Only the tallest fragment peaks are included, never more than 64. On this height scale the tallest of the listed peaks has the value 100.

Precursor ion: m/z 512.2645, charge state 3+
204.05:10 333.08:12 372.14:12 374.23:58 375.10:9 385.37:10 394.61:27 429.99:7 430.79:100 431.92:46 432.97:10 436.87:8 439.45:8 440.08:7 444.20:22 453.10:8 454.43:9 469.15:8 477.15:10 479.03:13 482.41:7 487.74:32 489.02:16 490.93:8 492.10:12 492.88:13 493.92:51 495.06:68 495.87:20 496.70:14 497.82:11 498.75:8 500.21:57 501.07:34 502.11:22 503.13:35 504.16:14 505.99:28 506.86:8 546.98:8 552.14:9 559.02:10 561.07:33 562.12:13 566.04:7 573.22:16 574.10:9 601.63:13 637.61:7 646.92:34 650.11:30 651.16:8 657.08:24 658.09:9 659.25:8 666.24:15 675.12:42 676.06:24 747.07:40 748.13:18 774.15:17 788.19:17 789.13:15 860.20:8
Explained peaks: 430.79 y7++, 374.23 y6++, 675.12 b6+, 747.07 y6+, 646.92 y11++, 561.07 y5+, 487.74 b8++, 394.61 b7++, 657.08 b6-H2O+ or b11-H2O++, 676.06 b6+ iso1, 748.13 y6+ iso1, 788.19 b7+, 573.22 y10++, 666.24 b11++, 601.63 b10++, 562.12 y5+ iso1, 333.08 y3+, 204.05 y2+, 552.14 b9++, 860.20 y7+, 637.61 y11-H2O++
Proposed peptide: ELFEGVLWEVEGK
Assignment confidence: 0.99
Monoisotopic mass: 1533.7715 Da
Share of listed intensity explained: 43%
Cleavages seen: 8 of 12
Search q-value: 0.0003
Measured neutral mass: 1533.772 Da

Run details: Digestion was done with trypsin. The experiment used CID for fragmentation. Fragment tolerance: 0.5 m/z.